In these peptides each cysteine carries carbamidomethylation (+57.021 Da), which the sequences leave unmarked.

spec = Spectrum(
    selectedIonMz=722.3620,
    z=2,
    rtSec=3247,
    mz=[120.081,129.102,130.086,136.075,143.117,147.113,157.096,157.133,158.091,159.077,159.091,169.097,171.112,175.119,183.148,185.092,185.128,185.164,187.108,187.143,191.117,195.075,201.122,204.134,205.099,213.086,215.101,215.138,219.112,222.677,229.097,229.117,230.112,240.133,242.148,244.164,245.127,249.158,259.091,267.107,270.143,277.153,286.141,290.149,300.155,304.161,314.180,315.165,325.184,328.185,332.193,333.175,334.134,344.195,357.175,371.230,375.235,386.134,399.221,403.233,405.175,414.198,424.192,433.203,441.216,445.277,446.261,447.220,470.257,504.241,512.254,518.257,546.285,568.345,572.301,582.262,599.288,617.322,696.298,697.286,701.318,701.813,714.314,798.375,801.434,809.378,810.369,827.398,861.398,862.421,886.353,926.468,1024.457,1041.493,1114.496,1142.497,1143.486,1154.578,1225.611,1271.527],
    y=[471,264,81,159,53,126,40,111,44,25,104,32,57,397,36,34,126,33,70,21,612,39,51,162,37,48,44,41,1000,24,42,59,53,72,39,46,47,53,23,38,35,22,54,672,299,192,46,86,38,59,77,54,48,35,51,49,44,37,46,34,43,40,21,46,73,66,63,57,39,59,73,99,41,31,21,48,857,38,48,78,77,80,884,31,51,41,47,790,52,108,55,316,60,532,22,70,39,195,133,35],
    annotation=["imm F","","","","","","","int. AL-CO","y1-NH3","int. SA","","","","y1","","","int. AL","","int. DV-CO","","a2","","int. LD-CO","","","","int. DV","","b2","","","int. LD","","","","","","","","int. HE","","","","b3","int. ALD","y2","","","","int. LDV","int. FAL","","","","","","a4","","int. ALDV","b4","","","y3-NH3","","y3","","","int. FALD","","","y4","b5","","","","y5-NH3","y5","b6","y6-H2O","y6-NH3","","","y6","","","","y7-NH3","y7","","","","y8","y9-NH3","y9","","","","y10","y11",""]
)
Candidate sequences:
1. AFALDVIN[Deamidated]SAHER	very strong, 99%
Precursor error: -4.1 ppm | Matched intensity: 72% | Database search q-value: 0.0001 | Stretches of unproven order: A1-F2

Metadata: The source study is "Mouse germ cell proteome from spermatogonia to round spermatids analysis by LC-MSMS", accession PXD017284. The sample was taken from Mus musculus. The sample: material: male germ cells; time: round spermatids; fraction: fraction 1. Proteins were cut into peptides with trypsin. Instrument: Q Exactive HF; fragmentation: HCD.